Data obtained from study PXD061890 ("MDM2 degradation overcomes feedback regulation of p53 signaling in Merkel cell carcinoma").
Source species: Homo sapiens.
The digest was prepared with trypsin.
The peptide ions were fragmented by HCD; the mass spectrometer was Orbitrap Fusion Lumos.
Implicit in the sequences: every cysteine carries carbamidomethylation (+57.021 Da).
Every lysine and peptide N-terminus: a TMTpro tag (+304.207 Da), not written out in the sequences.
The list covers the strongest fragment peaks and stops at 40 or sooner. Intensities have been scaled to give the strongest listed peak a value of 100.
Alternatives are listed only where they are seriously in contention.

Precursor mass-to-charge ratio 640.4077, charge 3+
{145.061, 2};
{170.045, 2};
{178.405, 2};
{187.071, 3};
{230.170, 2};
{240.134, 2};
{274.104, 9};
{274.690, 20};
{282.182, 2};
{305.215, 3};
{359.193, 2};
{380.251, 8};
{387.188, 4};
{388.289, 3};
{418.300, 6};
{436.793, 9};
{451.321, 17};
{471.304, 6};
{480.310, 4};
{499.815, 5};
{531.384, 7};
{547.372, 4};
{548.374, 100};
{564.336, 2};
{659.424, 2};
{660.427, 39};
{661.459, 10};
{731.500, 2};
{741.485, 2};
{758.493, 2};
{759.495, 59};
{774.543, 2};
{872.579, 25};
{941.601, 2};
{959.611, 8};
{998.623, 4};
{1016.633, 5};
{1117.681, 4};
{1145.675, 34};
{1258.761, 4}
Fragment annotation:
y1 451.321
y2 548.374
y2^2 274.690
y3 661.459
y4 774.543
b1 418.300
b2 531.384
b3 660.427
b4 759.495
b5 872.579
b6 959.611
b7 1016.633
b8 1145.675
b9 1258.761
b4-H2O 741.485
b6-H2O 941.601
b7-H2O 998.623
a4 731.500
a8 1117.681
int(SG) 145.061
int(GE) 187.071
int(SGE) 274.104
int(LSGE) 387.188
tag ion 305.215
Interpretation: LLEVLSGEILPK
Conf.: 99%
Also possible: none
Modifications: only the fixed ones; Formula: C77[13C]14H157N15[15N]4O24; Precursor error: +0.7 ppm; Protein match: Spectrin beta chain, non-erythrocytic 2 (SPTBN2, O15020); Location: 94-105; Species: Homo sapiens; Measured neutral mass: 1918.201 Da